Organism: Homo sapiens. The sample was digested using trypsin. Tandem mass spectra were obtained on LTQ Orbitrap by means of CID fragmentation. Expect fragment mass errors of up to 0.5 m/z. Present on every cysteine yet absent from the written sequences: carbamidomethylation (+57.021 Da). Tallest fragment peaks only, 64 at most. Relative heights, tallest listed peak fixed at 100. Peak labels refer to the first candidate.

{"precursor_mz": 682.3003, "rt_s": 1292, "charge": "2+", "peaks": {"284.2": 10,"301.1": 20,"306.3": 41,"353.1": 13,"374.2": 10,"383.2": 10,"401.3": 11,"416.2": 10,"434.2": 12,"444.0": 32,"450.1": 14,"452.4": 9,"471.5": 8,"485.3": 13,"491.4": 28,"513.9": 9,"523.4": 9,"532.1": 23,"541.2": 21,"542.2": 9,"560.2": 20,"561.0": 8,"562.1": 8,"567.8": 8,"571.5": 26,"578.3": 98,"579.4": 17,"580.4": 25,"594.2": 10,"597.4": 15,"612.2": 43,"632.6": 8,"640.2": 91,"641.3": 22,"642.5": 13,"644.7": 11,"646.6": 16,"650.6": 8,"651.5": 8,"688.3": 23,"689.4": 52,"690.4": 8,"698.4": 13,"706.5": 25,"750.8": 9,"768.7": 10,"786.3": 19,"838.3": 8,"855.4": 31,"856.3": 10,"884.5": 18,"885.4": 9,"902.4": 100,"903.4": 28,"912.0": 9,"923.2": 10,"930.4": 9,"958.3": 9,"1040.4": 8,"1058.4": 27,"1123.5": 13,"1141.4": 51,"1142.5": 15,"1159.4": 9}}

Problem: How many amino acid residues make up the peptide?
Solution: It contains 12 residues.

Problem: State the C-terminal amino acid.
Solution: Residue: tryptophan (W).

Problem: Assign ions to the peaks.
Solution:
m/z 902.4: y8
m/z 578.3: y5
m/z 640.2: b6-H2O
m/z 689.4: y6-NH3
m/z 1141.4: b11-H2O
m/z 306.3: y2
m/z 444.0: b4-H2O
m/z 855.4: b8-H2O
m/z 491.4: y4
m/z 903.4: y8 13C
m/z 1058.4: b10
m/z 706.5: y6
m/z 688.3: y6-H2O
m/z 641.3: b6-H2O 13C
m/z 541.2: b5-H2O
m/z 560.2: y5-H2O
m/z 786.3: b7
m/z 884.5: y8-H2O
m/z 579.4: y5 13C
m/z 434.2: y3 or a4
m/z 284.2: b3-H2O
m/z 856.3: b8-H2O 13C
m/z 416.2: y3-H2O
m/z 885.4: y8-H2O 13C
m/z 542.2: b5-H2O 13C
m/z 930.4: b9
m/z 1159.4: b11
m/z 690.4: y6-NH3 13C
m/z 1040.4: b10-H2O

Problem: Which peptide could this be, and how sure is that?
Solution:
1. EGDCPVQSGKTW - 99%

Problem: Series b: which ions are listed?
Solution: b7, b9, b10 and b11.

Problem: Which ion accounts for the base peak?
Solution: Identity of m/z 902.4: y8 - the last 8 residues (PVQSGKTW), charge 1+.

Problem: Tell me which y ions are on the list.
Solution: y2, y4, y5, y6 and y8.